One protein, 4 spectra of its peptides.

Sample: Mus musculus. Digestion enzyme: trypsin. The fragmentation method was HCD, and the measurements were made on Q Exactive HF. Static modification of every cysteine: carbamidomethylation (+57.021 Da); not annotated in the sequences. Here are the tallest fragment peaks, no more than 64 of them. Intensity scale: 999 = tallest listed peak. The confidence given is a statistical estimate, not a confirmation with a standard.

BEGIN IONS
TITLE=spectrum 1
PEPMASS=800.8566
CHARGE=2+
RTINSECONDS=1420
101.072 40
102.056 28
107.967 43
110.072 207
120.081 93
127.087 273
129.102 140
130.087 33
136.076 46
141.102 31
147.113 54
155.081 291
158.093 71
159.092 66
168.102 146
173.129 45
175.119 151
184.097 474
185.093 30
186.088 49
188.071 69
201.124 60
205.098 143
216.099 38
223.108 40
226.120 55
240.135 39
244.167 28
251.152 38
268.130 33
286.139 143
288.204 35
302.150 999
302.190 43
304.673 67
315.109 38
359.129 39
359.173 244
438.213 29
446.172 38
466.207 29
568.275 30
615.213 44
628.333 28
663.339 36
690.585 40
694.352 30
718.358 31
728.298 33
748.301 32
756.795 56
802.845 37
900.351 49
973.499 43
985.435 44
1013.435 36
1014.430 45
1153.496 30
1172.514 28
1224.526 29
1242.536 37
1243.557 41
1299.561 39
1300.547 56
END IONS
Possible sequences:
* GK(succ)CTTDHISAAGPW - 90%
Assignments:
| m/z | ion |
|---|---|
| 110.072 | imm(H) |
| 159.092 | imm(W) |
| 205.098 | y1 |
| 226.120 | internal AGP |
| 268.130 | b2-H2O |
| 286.139 | b2 |
| 302.150 | y2 |
| 359.173 | y3 |
| 446.172 | b3 |
| 900.351 | b7 |
| 985.435 | a8 |
| 1013.435 | b8 |
| 1014.430 | b8 13C |
| 1153.496 | b10-H2O |
| 1224.526 | b11-H2O |
| 1242.536 | b11 |
| 1299.561 | b12 |

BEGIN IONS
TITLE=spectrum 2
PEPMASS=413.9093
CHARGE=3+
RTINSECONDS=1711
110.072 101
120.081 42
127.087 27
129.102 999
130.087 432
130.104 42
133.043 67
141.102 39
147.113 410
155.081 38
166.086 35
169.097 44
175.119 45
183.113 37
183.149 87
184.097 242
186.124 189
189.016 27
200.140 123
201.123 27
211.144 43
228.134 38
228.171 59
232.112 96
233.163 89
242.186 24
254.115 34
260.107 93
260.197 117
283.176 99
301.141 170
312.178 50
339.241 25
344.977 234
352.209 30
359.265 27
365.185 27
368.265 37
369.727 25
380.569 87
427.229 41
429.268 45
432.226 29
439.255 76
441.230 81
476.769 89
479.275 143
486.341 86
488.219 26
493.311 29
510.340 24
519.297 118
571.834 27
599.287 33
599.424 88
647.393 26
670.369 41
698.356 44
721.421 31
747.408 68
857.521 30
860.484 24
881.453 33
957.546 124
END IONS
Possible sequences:
* PGKPLK(succ)CVIK - 90%
Assignments:
| m/z | ion |
|---|---|
| 127.087 | a2 |
| 129.102 | y1-H2O |
| 130.087 | y1-NH3 |
| 130.104 | y1-H2O 13C |
| 133.043 | imm(C(cam)) |
| 147.113 | y1 |
| 155.081 | b2 |
| 242.186 | y2-H2O |
| 260.197 | y2 |
| 283.176 | b3 |
| 339.241 | internal KPL |
| 352.209 | b6-H2O++ |
| 359.265 | y3 |
| 432.226 | b7-H2O++ |
| 439.255 | internal PLK(succ) |
| 441.230 | b7++ |
| 479.275 | y7++ |
| 488.219 | internal K(succ)CV |
| 493.311 | b5 |
| 519.297 | y4 |
| 571.834 | y9++ |
| 599.287 | internal PLK(succ)C |
| 698.356 | internal PLK(succ)CV |
| 721.421 | b6 |
| 747.408 | y5 |
| 860.484 | y6 |
| 881.453 | b7 |
| 957.546 | y7 |

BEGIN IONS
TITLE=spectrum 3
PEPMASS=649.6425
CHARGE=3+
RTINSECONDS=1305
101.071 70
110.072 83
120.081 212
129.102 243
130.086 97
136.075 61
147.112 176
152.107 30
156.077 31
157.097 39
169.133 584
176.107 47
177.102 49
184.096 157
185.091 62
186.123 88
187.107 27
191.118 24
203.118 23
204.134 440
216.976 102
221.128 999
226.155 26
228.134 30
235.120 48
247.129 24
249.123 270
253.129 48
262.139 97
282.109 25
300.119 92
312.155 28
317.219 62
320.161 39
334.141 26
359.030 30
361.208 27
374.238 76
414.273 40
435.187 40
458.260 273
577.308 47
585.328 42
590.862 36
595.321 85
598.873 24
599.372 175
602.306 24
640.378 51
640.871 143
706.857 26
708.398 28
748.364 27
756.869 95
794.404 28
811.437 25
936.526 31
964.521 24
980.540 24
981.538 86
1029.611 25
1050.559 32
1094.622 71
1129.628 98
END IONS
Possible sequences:
* TFADPSDYNK(succ)IHPVDK - 90%
Assignments:
| m/z | ion |
|---|---|
| 110.072 | imm(H) |
| 120.081 | imm(F) |
| 129.102 | y1-H2O |
| 130.086 | y1-NH3 |
| 136.075 | imm(Y) |
| 147.112 | y1 |
| 157.097 | internal PS-CO |
| 185.091 | internal PS |
| 221.128 | a2 |
| 235.120 | internal HP |
| 249.123 | b2 |
| 262.139 | y2 |
| 282.109 | internal DPS-H2O |
| 300.119 | internal DPS |
| 312.155 | internal PVD |
| 320.161 | b3 |
| 334.141 | internal FAD |
| 361.208 | y3 |
| 435.187 | b4 |
| 458.260 | y4 |
| 577.308 | y5-H2O |
| 595.321 | y5 |
| 708.398 | y6 |
| 748.364 | y12-NH3++ |
| 756.869 | y12++ |
| 1050.559 | y8 |

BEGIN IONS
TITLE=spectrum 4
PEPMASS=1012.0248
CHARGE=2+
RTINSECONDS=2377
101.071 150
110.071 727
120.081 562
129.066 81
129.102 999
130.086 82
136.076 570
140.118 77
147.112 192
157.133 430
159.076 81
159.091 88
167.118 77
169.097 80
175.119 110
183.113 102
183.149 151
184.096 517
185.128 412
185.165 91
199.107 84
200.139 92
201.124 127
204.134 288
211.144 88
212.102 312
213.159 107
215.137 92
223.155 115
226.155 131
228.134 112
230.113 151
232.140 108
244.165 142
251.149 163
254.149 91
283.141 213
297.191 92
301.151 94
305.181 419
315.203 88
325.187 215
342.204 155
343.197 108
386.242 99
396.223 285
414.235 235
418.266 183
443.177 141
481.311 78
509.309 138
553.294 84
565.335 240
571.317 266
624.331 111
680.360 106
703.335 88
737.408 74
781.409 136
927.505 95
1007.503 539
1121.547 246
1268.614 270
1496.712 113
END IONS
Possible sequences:
* AIAGTLK(succ)FNPETDFLTGK - 90%
Assignments:
| m/z | ion |
|---|---|
| 120.081 | imm(F) |
| 129.102 | y1-H2O |
| 130.086 | y1-NH3 |
| 147.112 | y1 |
| 157.133 | a2 |
| 167.118 | b2-H2O |
| 185.128 | b2 |
| 204.134 | y2 |
| 212.102 | internal AGT-H2O |
| 230.113 | internal AGT |
| 305.181 | y3 |
| 343.197 | internal IAGT |
| 386.242 | a5 |
| 396.223 | b5-H2O |
| 414.235 | b5 |
| 418.266 | y4 |
| 443.177 | internal PETD |
| 509.309 | b6-H2O |
| 565.335 | y5 |
| 680.360 | y6 |
| 781.409 | y7 |
| 1007.503 | y9 |
| 1121.547 | y10 |
| 1268.614 | y11 |
| 1496.712 | y12 |

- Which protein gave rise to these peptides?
  Aconitate hydratase, mitochondrial (Aco2, Q99KI0).

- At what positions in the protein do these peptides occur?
  AIAGTLKFNPETDFLTGK (500-517), GKCTTDHISAAGPW (590-603), TFADPSDYNKIHPVDK (708-723), PGKPLKCVIK (734-743).

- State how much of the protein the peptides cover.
  58 of 780 residues; coverage 7%.